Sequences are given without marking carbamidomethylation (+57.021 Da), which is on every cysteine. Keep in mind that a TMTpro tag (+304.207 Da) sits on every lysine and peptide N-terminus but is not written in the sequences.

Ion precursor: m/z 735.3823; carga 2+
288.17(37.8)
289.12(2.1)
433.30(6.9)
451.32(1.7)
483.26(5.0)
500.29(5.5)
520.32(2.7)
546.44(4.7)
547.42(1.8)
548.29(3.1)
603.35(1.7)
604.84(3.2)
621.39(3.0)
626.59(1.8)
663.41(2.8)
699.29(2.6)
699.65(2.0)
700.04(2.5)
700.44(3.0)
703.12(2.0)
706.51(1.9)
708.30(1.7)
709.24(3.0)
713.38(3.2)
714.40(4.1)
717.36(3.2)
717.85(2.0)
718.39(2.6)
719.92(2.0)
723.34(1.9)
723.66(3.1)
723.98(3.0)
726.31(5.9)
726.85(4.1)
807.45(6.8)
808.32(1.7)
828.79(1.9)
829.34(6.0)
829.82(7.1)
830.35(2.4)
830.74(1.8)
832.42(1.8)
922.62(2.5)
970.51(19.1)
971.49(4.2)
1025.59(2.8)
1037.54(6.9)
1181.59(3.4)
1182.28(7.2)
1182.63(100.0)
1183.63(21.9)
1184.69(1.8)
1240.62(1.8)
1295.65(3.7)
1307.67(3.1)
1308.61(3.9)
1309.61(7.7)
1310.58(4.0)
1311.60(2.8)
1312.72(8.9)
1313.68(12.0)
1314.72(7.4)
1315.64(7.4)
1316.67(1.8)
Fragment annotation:
- y2, 288.17
- b1, 433.30
- y4-NH3, 483.26
- y4, 500.29
- b2, 520.32
- b3-H2O, 603.35
- b3, 621.39
- y5, 663.41
- y6-NH3, 717.36
- b5, 807.45
- b5 isotope, 808.32
- b6, 970.51
- b6 isotope, 971.49
- y9, 1037.54
- b8, 1182.63
- b8 isotope, 1183.63
- b9, 1295.65
Candidate sequences:
- QSTDAYPDLR (prob. 99%)
Formula: C57[13C]7H101N15[15N]2O22
Theoretical neutral mass: 1468.7483 Da
Precursor error: +1.2 ppm
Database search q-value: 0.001
Precursor neutral mass: 1468.750 Da
Order not shown by the fragments: D4-A5, P7-D8

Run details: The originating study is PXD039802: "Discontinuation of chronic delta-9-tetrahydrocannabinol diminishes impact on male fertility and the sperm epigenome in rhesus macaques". The sample was taken from Macaca mulatta. Seminal fluid proteins digested on S-Trap micro with trypsin, labelled with TMTpro 18-plex in two plexes with pooled references; 2D reversed-phase fractionation (20 fractions), 140-min LC, Orbitrap Fusion SPS-MS3. Recorded for this sample: run type: fraction series; material: seminal fluid; mixed conditions: pre-THC, moderate THC, heavy THC and post-discontinuation samples plus pooled reference. Digestion protease: trypsin. Instrument | Orbitrap Fusion. Fragment tolerance: 0.5 m/z.